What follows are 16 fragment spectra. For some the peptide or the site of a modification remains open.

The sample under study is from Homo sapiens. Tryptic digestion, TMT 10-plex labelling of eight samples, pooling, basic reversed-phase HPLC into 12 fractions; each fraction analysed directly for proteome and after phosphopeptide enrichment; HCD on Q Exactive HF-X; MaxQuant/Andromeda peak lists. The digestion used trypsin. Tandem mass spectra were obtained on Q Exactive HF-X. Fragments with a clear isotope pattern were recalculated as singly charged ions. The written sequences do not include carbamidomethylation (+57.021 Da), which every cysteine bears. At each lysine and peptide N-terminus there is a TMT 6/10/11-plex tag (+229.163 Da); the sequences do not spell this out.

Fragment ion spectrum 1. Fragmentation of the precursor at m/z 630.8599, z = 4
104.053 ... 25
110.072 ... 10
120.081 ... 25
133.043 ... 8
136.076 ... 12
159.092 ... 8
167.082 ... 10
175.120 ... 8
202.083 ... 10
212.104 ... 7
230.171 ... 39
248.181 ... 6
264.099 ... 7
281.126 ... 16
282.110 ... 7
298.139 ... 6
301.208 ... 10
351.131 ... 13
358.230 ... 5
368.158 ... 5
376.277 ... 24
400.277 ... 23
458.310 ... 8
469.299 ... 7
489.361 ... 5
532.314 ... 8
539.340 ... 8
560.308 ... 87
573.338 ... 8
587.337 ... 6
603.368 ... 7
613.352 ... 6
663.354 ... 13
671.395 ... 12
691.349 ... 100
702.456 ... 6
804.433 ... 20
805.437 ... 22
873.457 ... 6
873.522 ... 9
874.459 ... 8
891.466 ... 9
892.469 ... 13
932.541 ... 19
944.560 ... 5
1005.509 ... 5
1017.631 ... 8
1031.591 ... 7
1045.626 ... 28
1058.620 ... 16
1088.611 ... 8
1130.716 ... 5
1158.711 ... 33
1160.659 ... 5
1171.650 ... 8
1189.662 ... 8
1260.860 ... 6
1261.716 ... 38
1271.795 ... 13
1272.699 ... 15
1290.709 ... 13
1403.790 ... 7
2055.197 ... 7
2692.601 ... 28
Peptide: CKGQLLIFGATNWDLIGR (very strong)
Precursor mass error: +0.7 ppm | Bond coverage: 9 of 17 | Protein: Protein RCC2 (RCC2, Q9P258) | Observed mass: 2519.410 Da
Identified fragments: 230.171: whole tag, 1158.711: b6, 1045.626: b5, 120.081: F immonium, 932.541: b4, 1271.795: b7, 1088.611: b15++, 573.338: y5, 159.092: W immonium, 458.310: y4, 1017.631: a5, 175.120: y1, 133.043: C(cam) immonium, 873.457: y7, 1130.716: a6

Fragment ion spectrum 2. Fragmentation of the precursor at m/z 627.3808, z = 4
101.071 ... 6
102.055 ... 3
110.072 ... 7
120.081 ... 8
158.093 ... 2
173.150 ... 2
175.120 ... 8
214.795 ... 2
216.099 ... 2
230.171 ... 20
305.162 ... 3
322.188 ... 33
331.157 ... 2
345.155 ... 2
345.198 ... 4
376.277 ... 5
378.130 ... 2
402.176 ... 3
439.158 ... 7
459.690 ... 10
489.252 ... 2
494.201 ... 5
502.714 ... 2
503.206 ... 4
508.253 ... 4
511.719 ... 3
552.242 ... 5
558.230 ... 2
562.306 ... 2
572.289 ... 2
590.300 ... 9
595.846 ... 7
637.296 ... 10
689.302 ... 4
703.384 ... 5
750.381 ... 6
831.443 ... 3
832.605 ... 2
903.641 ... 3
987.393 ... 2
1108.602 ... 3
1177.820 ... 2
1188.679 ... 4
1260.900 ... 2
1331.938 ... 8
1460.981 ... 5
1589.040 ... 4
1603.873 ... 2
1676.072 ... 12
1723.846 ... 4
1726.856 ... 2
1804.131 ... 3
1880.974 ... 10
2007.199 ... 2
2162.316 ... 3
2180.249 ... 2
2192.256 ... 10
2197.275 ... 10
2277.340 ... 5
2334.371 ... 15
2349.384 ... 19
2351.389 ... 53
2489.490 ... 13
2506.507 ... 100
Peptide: DSGTLQSQEAKAVKK (strong)
Precursor mass error: +0.1 ppm | Bond coverage: 12 of 14 | Observed mass: 2505.494 Da
Identified fragments: 2506.507: parent, 230.171: whole tag, 1676.072: y9, 590.300: b4, 1331.938: y6, 101.071: Q immonium, 1460.981: y7, 703.384: b5, 376.277: y1, 345.198: b1, 1589.040: y8, 903.641: y4, 831.443: b6, 102.055: E immonium, 2162.316: y14, 1804.131: y10, 489.252: b3, 1603.873: b11, 832.605: y3, 562.306: a4, 572.289: b4-H2O, 1260.900: y5

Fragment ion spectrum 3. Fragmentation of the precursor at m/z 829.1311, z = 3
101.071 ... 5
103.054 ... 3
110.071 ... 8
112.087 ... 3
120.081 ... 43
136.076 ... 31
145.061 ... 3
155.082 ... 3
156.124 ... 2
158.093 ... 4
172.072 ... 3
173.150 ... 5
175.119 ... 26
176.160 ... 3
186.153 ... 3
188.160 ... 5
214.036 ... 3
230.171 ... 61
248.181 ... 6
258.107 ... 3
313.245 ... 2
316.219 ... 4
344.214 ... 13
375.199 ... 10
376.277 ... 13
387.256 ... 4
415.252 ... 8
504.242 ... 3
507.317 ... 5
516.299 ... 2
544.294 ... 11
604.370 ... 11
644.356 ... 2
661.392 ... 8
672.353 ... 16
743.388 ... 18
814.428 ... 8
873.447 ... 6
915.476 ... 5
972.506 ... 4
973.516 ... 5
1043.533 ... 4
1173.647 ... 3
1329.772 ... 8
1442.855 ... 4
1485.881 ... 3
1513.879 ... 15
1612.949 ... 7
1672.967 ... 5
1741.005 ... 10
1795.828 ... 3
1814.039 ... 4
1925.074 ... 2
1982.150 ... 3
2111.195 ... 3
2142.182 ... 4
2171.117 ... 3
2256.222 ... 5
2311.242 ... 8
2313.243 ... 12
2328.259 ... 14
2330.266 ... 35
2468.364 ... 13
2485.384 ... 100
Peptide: NAEQAATQLKVQLQEAER (very strong)
Precursor mass error: +0.5 ppm | Bond coverage: 15 of 17 | Protein: Kinectin (KTN1, Q86UP2) | Observed mass: 2484.371 Da
Identified fragments: 2485.384: parent, 230.171: whole tag, 175.119: y1, 743.388: b5, 672.353: b4, 1513.879: b10, 344.214: b1, 544.294: b3, 1741.005: b12, 375.199: y3, 814.428: b6, 1329.772: y9, 415.252: b2, 1612.949: b11, 873.447: y7, 101.071: Q immonium, 915.476: b7, 387.256: a2, 158.093: y1-NH3, 1814.039: y14, 1442.855: y10, 316.219: a1, 972.506: y8, 1043.533: b8, 2142.182: y17, 1485.881: a10, 1982.150: b14, 112.087: R-NH3 immonium, 2111.195: b15, 504.242: y4, 516.299: a3, 644.356: a4, 1925.074: y15-NH3

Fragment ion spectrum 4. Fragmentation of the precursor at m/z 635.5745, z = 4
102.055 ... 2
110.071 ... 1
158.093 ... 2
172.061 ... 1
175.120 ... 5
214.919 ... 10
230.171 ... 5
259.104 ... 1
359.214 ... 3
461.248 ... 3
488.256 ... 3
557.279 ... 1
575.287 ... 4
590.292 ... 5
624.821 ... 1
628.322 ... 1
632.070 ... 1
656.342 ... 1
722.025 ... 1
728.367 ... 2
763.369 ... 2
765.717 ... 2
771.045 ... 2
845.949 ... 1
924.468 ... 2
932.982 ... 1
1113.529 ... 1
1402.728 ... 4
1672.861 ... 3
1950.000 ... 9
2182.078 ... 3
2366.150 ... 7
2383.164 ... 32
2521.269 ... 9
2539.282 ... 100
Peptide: EESTSSGNVSNRKDETNAR (strong)
Precursor mass error: +0.5 ppm | Bond coverage: 7 of 18 | Protein: Transcription elongation factor A protein 1 (TCEA1, P23193) | Observed mass: 2538.269 Da
Identified fragments: 2539.282: parent, 1950.000: b14, 175.120: y1, 230.171: whole tag, 590.292: y5, 575.287: b3, 1402.728: y10-NH3, 488.256: b2, 1672.861: y13-NH3, 461.248: y4, 359.214: b1, 763.369: b5, 158.093: y1-NH3, 102.055: E immonium, 557.279: b3-H2O

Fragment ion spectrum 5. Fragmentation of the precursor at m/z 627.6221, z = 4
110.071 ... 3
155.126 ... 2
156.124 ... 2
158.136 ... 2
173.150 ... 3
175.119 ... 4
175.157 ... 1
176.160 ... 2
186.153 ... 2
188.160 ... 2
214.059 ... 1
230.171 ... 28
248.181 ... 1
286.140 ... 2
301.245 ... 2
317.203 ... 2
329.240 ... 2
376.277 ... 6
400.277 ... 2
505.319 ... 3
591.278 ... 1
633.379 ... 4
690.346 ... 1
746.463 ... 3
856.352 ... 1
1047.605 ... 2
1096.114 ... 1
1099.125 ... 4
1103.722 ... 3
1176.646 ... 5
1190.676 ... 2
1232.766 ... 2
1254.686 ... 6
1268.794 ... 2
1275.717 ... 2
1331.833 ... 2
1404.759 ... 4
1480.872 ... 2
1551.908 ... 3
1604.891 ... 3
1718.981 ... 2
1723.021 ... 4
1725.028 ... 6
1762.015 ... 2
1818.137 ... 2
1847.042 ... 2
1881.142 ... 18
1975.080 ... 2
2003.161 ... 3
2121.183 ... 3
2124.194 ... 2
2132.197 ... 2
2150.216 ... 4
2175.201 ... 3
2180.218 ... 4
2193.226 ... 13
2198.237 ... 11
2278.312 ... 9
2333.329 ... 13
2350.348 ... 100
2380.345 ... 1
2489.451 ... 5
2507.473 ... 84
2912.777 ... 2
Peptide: SNCVKEVEKLQEK (strong)
Precursor mass error: -0.3 ppm | Bond coverage: 11 of 12 | Protein: Kinesin-like protein KIF2A (KIF2A, O00139) | Observed mass: 2506.459 Da
Identified fragments: 2507.473: parent, 230.171: whole tag, 376.277: y1, 1176.646: b6, 633.379: y3, 1404.759: b8, 505.319: y2, 1103.722: y5, 746.463: y4, 2003.161: b11, 317.203: b1, 2132.197: b12, 1047.605: b5, 1331.833: y7, 1275.717: b7, 1762.015: b9, 1818.137: y9, 1232.766: y6, 690.346: b4, 591.278: b3

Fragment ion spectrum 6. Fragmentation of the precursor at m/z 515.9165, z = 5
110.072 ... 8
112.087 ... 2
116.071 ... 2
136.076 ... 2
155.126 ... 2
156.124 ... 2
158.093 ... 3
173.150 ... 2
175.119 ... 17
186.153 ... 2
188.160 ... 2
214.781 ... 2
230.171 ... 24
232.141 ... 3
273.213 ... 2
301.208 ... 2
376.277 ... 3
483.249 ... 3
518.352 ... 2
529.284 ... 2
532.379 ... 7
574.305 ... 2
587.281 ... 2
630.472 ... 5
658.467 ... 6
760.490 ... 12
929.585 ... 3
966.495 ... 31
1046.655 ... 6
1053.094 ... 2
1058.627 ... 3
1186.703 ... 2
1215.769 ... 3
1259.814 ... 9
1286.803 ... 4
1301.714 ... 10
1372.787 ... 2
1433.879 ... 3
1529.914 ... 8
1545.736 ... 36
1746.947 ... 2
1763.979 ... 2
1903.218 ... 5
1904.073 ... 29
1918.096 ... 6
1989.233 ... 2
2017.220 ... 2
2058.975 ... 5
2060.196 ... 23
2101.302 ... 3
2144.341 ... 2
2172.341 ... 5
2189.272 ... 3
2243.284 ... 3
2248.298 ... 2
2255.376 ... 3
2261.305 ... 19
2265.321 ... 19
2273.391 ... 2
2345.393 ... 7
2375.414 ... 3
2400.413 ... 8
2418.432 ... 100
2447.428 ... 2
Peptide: AKPACKADKTLATQR (strong)
Precursor mass error: +0.4 ppm | Bond coverage: 7 of 14 | Protein: Bromodomain adjacent to zinc finger domain protein 2A (BAZ2A, Q9UIF9) | Observed mass: 2574.546 Da
Identified fragments: 230.171: whole tag, 175.119: y1, 1529.914: b8, 1918.096: y13, 1046.655: y7, 658.467: b2, 2172.341: b12, 630.472: a2, 2101.302: b11, 158.093: y1-NH3, 2255.376: b13-H2O, 112.087: R-NH3 immonium, 2273.391: b13, 2144.341: a12, 301.208: b1, 273.213: a1

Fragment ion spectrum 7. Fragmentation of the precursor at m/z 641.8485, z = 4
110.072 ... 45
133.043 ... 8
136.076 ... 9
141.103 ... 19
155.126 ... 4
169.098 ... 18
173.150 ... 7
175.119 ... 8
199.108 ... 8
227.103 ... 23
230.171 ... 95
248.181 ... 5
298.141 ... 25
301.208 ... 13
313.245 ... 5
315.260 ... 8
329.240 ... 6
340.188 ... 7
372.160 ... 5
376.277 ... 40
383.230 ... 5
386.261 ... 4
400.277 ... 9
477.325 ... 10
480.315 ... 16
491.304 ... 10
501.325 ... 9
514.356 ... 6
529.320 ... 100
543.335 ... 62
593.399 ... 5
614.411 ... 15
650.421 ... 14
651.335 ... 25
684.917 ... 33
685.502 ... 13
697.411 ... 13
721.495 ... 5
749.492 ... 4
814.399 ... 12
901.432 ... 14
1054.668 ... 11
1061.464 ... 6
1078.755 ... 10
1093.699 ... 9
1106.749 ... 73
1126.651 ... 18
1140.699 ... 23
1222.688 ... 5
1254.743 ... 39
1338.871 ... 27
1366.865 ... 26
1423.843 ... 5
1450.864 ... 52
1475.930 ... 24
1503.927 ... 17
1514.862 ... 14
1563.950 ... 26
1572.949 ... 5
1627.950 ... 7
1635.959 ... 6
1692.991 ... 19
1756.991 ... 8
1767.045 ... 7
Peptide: IHLGVKPYHCSYCDK (very strong)
Precursor mass error: +0.0 ppm | Bond coverage: 12 of 14 | Protein: Zinc finger protein 362 (ZNF362, Q5T0B9) | Observed mass: 2563.365 Da
Identified fragments: 230.171: whole tag, 1106.749: b6, 110.072: H immonium, 376.277: y1, 1338.871: a8, 1366.865: b8, 651.335: y3, 1475.930: a9, 1503.927: b9, 480.315: b2, 901.432: y5, 650.421: b4, 814.399: y4, 491.304: y2, 1078.755: a6, 136.076: Y immonium, 315.260: a1, 133.043: C(cam) immonium, 1061.464: y6, 514.356: int GVK, 593.399: b3, 721.495: a5, 749.492: b5

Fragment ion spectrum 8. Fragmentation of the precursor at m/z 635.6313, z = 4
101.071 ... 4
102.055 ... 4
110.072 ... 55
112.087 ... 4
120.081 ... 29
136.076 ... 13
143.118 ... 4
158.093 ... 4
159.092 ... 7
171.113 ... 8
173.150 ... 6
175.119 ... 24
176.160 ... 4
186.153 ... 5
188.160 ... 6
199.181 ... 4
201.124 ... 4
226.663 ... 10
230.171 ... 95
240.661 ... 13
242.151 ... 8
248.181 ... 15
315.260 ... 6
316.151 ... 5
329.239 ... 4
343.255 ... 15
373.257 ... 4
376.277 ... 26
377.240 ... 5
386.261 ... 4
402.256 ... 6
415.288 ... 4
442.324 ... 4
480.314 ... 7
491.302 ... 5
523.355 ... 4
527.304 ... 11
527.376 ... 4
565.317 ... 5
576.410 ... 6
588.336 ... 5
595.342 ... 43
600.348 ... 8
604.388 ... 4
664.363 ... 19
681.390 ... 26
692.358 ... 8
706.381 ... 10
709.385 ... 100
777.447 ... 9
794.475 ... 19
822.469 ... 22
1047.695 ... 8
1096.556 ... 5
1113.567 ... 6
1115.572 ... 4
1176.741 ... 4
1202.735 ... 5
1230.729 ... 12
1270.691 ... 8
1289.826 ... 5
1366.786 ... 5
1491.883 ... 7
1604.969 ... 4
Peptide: LHDNLIISDLENTVKK (very strong)
Precursor mass error: -1.1 ppm | Bond coverage: 11 of 15 | Protein: Cytospin-A (SPECC1L, Q69YQ0) | Observed mass: 2538.496 Da
Identified fragments: 709.385: b4, 230.171: whole tag, 110.072: H immonium, 595.342: b3, 376.277: y1, 681.390: a4, 822.469: b5, 794.475: y10-NH3++, 343.255: b1, 240.661: b2++, 692.358: b4-NH3, 1047.695: y5, 480.314: b2, 1491.883: y9, 315.260: a1, 1289.826: y7, 316.151: int ISD, 102.055: E immonium, 201.124: int IS, 1176.741: y6, 1604.969: y10

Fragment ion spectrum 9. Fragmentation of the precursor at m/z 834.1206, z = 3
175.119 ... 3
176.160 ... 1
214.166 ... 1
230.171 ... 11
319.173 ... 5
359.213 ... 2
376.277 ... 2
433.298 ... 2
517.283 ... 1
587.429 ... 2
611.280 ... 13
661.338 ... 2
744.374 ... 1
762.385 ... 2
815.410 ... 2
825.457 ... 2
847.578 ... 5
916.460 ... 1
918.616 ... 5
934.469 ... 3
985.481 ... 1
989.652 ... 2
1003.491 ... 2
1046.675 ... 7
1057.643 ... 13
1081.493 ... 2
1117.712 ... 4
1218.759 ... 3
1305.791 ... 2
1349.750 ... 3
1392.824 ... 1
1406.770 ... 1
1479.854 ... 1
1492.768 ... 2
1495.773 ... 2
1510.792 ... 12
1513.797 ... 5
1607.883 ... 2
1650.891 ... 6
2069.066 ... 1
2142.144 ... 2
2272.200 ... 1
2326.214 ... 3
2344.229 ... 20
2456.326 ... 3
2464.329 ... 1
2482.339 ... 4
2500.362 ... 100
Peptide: EGTGSTATSSSSTAGAAGKGK (very strong)
Precursor mass error: +0.6 ppm | Bond coverage: 16 of 20 | Protein: Eukaryotic translation initiation factor 3 subunit H (EIF3H, O15372) | Observed mass: 2499.340 Da
Identified fragments: 2500.362: parent, 230.171: whole tag, 1046.675: y7, 918.616: y5, 847.578: y4, 1117.712: y8, 934.469: b8, 1218.759: y9, 433.298: y2, 989.652: y6, 762.385: b6, 359.213: b1, 2142.144: y20, 815.410: b7-H2O, 1003.491: b9-H2O, 1305.791: y10, 661.338: b5, 376.277: y1, 1392.824: y11, 916.460: b8-H2O, 744.374: b6-H2O, 1479.854: y12, 517.283: b3

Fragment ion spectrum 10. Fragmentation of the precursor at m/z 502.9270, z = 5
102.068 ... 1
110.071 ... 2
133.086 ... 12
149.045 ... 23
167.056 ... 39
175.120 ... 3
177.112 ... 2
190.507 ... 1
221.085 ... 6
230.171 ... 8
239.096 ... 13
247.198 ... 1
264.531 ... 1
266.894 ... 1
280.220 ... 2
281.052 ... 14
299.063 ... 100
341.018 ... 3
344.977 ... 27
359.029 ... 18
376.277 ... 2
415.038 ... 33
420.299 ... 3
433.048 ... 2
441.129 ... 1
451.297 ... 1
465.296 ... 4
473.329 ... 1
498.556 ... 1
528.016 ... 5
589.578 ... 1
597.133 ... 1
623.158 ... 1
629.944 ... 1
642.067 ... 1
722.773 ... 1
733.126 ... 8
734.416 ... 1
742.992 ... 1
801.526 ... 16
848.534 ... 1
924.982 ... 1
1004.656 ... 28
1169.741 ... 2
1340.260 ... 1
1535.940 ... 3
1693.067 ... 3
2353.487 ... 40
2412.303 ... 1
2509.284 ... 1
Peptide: KVDQPPEAKKPK (strong)
Precursor mass error: +0.6 ppm | Bond coverage: 7 of 11 | Protein: Heat shock protein 105 kDa (HSPH1, Q92598) | Observed mass: 2509.599 Da
Identified fragments: 801.526: b3, 230.171: whole tag, 528.016: y8+++, 465.296: b4++, 1693.067: y9-NH3, 420.299: y5+++, 376.277: y1, 473.329: y2, 629.944: y5++, 742.992: y7++, 642.067: y11+++

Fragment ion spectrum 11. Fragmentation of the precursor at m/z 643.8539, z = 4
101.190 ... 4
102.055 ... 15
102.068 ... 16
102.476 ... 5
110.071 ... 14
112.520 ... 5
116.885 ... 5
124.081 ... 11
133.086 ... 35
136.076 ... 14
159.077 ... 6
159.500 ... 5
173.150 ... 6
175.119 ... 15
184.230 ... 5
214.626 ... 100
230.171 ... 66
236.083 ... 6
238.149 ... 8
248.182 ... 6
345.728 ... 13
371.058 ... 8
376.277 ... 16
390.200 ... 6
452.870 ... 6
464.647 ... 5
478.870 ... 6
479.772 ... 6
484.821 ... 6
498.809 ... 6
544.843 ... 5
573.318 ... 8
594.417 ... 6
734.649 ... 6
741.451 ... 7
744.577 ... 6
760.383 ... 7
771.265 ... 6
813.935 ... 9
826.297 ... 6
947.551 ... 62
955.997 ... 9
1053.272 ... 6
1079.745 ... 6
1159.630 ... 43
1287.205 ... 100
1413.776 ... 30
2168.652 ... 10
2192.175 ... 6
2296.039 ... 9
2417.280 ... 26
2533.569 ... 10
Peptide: CIAGEVAIVRDPDAGEGTKR (strong)
Precursor mass error: +0.8 ppm | Bond coverage: 6 of 19 | Protein: DmX-like protein 2 (DMXL2, Q8TDJ6) | Observed mass: 2571.386 Da
Identified fragments: 230.171: whole tag, 947.551: y7, 1159.630: y9, 1413.776: b11, 175.119: y1, 102.055: E immonium, 345.728: y4++, 760.383: b5, 390.200: b1

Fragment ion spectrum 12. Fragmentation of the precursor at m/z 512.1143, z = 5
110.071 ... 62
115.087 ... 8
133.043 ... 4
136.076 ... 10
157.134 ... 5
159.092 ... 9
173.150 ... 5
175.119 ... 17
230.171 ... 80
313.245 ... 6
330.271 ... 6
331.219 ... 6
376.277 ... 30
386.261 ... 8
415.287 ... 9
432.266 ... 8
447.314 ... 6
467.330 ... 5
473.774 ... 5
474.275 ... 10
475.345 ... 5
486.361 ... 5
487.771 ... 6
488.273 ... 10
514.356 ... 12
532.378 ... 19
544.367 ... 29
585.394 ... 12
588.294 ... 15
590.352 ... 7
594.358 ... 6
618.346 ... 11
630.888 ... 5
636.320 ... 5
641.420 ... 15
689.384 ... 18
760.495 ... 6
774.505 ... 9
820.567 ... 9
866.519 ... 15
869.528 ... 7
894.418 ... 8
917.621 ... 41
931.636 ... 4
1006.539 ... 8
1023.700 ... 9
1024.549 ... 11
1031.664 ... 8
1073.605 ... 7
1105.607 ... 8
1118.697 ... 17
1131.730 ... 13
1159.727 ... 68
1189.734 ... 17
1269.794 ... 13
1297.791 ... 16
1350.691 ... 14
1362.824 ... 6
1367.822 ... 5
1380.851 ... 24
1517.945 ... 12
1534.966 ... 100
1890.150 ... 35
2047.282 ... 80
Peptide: TTWAIKHAASNPSKK (very strong)
Precursor mass error: -0.3 ppm | Bond coverage: 12 of 14 | Protein: Heterogeneous nuclear ribonucleoprotein U-like protein 1 (HNRNPUL1, Q9BUJ2) | Observed mass: 2555.535 Da
Identified fragments: 230.171: whole tag, 1159.727: b6, 110.071: H immonium, 917.621: y4, 376.277: y1, 689.384: b4, 1189.734: y7, 1118.697: y6, 1131.730: a6, 618.346: b3, 159.092: W immonium, 820.567: y3, 432.266: b2, 1031.664: y5, 590.352: a3, 869.528: y10-NH3++, 331.219: b1, 1367.822: b8, 630.888: y8++

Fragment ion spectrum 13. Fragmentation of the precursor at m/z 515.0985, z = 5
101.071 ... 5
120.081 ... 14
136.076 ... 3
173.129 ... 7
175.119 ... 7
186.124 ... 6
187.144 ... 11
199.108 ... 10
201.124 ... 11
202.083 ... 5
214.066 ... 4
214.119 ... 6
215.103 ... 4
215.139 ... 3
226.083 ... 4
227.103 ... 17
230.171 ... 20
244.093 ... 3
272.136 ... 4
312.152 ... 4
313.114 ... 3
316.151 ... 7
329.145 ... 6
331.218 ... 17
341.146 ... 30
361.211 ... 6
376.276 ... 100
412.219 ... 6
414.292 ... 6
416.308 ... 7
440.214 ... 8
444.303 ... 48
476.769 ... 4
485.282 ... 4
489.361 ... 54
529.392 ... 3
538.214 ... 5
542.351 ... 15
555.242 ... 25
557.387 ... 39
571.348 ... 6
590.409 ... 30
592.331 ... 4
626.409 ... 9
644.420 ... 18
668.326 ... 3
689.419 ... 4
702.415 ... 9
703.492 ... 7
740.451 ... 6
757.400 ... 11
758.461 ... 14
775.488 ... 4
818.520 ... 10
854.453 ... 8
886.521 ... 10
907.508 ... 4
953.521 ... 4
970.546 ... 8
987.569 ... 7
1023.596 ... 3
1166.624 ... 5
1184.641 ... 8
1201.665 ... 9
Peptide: TILSNQTVDIPENVDITLK (very strong)
Precursor mass error: -0.5 ppm | Bond coverage: 13 of 18 | Protein: Large ribosomal subunit protein uL6 (RPL9, P32969) | Observed mass: 2570.456 Da
Identified fragments: 376.276: y1, 489.361: y2, 444.303: b2, 557.387: b3, 341.146: int PEN, 590.409: y3, 555.242: int PENVD, 230.171: whole tag, 644.420: b4, 227.103: int PE, 331.218: b1, 758.461: b5, 201.124: int LS, 187.144: int IT-CO, 886.521: b6, 199.108: int PE-CO, 818.520: y5, 626.409: b4-H2O, 1201.665: b9, 1184.641: b9-NH3, 440.214: int PENV, 970.546: b7-NH3, 987.569: b7, 416.308: a2, 703.492: y4, 316.151: int TVD, 173.129: int LS-CO, 740.451: b5-H2O, 186.124: int NV-CO, 329.145: int NVD, 214.119: int NV, 202.083: int SN, 101.071: Q immonium, 907.508: y14++, 215.103: int VD, 226.083: int EN-H2O, 529.392: a3, 668.326: int PENVDI, 244.093: int EN, 215.139: int IT

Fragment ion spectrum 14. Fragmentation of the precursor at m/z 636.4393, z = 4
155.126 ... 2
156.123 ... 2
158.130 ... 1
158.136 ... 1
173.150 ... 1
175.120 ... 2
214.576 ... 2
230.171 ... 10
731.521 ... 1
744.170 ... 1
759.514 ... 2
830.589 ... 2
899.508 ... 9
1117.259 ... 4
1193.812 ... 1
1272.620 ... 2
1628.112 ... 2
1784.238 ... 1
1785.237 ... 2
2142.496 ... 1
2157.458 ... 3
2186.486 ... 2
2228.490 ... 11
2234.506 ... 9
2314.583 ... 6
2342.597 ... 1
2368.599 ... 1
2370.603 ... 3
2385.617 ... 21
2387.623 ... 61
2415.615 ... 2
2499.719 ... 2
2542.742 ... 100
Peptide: TAKPKAAKPKK (weak)
Observed mass: 2541.728 Da
Identified fragments: 2542.742: parent, 230.171: whole tag, 1785.237: y8 13C, 830.589: y3, 759.514: b3, 1784.238: y8, 731.521: a3

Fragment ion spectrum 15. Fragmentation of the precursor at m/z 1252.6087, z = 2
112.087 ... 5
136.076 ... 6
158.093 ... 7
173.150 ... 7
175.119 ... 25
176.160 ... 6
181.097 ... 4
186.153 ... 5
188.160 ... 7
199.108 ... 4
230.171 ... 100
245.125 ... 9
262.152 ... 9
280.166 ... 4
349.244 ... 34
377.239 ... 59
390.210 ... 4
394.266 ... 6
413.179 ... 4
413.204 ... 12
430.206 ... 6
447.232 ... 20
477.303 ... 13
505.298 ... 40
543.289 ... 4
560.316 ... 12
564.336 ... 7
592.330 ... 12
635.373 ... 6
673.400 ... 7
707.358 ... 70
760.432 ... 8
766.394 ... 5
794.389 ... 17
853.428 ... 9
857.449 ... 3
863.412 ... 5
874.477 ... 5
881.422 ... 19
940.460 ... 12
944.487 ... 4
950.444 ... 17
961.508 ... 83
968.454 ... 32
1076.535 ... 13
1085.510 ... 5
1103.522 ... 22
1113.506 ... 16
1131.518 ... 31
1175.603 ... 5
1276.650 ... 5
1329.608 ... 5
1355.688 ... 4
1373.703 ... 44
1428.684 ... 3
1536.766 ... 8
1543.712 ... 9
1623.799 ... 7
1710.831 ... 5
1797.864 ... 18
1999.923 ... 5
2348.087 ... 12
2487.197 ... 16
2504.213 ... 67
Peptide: FQSDSSSYPTVDSNSLLGQSR (very strong)
Precursor mass error: -0.0 ppm | Bond coverage: 20 of 20 | Protein: Serine/arginine repetitive matrix protein 2 (SRRM2, Q9UQ35) | Observed mass: 2503.203 Da
Identified fragments: 230.171: whole tag, 961.508: y9, 707.358: b4, 2504.213: parent, 377.239: b1, 1373.703: y13, 505.298: b2, 349.244: a1, 968.454: b7, 1131.518: b8, 175.119: y1, 1103.522: a8, 447.232: y4, 881.422: b6, 1797.864: y17, 950.444: b7-H2O, 794.389: b5, 1113.506: b8-H2O, 1076.535: y10, 477.303: a2, 940.460: a7, 592.330: b3, 560.316: y5, 413.204: int PTVD, 262.152: y2, 853.428: a6, 245.125: y2-NH3, 1543.712: b12, 1536.766: y14, 760.432: y7, 1623.799: y15, 673.400: y6, 564.336: a3, 158.093: y1-NH3, 430.206: y4-NH3, 136.076: Y immonium, 1175.603: y11, 863.412: b6-H2O, 766.394: a5, 1999.923: y19, 112.087: R-NH3 immonium, 874.477: y8, 1329.608: b10, 1710.831: y16, 1276.650: y12, 543.289: y5-NH3, 944.487: y9-NH3, 390.210: y3, 1355.688: y13-H2O, 181.097: int PT-H2O, 199.108: int PT, 857.449: y8-NH3, 1428.684: b11

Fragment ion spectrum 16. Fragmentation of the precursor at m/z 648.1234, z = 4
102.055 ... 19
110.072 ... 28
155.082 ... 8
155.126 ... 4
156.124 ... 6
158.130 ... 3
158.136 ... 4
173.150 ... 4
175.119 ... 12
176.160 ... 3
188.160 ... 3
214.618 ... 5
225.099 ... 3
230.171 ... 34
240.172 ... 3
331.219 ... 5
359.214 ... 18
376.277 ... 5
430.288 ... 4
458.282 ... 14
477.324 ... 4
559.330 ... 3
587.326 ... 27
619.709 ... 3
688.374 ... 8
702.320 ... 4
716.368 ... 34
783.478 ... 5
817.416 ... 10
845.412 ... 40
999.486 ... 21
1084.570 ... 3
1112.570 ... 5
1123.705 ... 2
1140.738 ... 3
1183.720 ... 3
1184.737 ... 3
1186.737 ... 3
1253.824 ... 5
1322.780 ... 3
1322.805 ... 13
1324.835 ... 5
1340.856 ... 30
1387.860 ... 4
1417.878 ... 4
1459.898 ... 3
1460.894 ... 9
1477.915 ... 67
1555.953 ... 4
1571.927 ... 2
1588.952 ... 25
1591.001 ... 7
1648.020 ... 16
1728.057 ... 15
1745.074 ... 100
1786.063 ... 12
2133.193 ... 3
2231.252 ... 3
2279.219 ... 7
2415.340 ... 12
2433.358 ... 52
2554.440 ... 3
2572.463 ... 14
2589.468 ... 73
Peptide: EVEEEPGIHSLKHNKR (very strong)
Precursor mass error: +0.1 ppm | Bond coverage: 13 of 15 | Protein: Hypoxia up-regulated protein 1 (HYOU1, Q9Y4L1) | Observed mass: 2588.464 Da
Identified fragments: 1745.074: y11, 2589.468: parent, 1477.915: y8, 845.412: b5, 716.368: b4, 230.171: whole tag, 1340.856: y7, 110.072: H immonium, 587.326: b3, 999.486: b7, 102.055: E immonium, 359.214: b1, 1648.020: y10, 1728.057: y11-NH3, 458.282: b2, 175.119: y1, 817.416: a5, 1460.894: y8-NH3, 688.374: a4, 155.082: int PG, 1591.001: y9, 1112.570: b8, 1253.824: y6, 783.478: y4, 331.219: a1, 430.288: a2, 559.330: a3, 1459.898: y8-H2O, 225.099: int HS, 1084.570: a8, 1140.738: y5, 1123.705: y5-NH3